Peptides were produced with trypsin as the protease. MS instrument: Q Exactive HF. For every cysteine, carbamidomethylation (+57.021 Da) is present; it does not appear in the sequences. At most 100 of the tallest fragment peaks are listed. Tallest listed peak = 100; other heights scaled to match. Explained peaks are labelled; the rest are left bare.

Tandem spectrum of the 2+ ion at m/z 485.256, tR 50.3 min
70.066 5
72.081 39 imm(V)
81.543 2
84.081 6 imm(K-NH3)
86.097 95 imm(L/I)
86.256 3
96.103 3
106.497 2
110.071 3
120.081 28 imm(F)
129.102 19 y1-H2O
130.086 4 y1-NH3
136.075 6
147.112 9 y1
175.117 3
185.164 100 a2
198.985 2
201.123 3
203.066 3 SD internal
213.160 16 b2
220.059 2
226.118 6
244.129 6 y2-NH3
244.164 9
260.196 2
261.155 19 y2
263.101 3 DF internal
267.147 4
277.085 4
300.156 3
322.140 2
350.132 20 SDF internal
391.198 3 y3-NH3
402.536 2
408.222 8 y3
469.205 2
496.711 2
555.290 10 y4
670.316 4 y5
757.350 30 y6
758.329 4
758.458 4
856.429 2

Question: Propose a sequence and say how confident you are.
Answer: LVSDFFNK
Chance of being right: 99%

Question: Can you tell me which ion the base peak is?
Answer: Identity of m/z 185.164: a2 - the first 2 residues (LV), charge 1+, minus CO.